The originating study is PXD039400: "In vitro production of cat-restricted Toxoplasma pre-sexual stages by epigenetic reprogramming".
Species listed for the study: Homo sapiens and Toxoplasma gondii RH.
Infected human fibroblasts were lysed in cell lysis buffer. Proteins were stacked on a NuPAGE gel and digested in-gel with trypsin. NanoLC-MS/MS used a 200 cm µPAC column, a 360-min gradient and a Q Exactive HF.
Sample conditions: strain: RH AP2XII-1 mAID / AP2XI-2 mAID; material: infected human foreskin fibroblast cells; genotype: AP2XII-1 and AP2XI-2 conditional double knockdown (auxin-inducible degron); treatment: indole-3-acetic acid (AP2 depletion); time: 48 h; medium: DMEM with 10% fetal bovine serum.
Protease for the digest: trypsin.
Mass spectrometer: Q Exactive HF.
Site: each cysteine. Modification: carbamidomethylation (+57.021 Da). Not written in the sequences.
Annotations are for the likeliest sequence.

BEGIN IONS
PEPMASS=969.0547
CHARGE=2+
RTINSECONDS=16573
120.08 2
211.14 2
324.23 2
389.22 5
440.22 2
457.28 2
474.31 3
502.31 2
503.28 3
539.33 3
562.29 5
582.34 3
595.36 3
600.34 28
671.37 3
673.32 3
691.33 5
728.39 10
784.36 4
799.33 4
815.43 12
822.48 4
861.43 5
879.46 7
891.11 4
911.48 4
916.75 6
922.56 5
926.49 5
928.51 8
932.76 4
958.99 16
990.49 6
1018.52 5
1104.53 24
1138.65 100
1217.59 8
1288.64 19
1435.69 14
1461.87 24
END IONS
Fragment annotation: y5 at 503.28; y6 +P at 600.34; y7 +A at 671.37; y8 +G at 728.39; y9 +S at 815.43; y10 +L at 928.51; y12 +PL at 1138.65; y15 +PLL at 1461.87; y10-NH3 at 911.48; int. PL at 211.14; int. PLL at 324.23
Rank 1: TSLSSPLLPLLSGAPGADLK
Estimated probability: 90%
PTMs: none | Elemental formula: C87H149N21O28 | Error: +3.5 ppm | Matched intensity: 52% | Bond coverage: 8 of 19 | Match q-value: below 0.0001 | Measured neutral mass: 1936.095 Da
Apparently also in the isolation window: FALGIFAINEAVESGDVGK [z=2] - b4 at 389.22; b5 at 502.31; y6 at 562.29; y7 at 691.33; y9 at 861.43; y13 at 1288.64